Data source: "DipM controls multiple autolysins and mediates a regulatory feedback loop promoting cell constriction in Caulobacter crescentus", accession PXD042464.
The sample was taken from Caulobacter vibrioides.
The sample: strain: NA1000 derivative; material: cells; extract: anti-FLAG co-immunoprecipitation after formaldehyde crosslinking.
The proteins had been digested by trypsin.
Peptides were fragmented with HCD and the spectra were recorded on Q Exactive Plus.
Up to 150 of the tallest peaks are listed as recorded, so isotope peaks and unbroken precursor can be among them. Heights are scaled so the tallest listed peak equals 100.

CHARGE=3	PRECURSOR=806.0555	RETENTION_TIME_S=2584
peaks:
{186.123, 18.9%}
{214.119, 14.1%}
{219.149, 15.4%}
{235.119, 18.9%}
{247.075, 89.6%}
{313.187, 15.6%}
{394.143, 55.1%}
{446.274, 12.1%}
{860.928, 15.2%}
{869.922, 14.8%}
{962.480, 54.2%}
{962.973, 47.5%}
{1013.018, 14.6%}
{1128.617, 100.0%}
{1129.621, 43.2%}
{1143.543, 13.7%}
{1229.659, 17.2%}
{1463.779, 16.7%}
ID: MDFVSVNC[Carbamidomethyl]PHTPATYHLLSAR
Probability: 90%
Other possibilities: n/a
PTMs: carbamidomethylation on C8
Theoretical neutral mass: 2415.1464 Da
Explained intensity: 76%
Observed mass: 2415.145 Da
Fragment annotation:
ion	m/z
VN-CO internal	186.123
VN internal	214.119
PH internal	235.119
b(2)	247.075
b(3)	394.143
y(4)	446.274
y(17)++	962.480
y(10)	1128.617
y(10) isotope	1129.621
y(11)	1229.659
y(13)	1463.779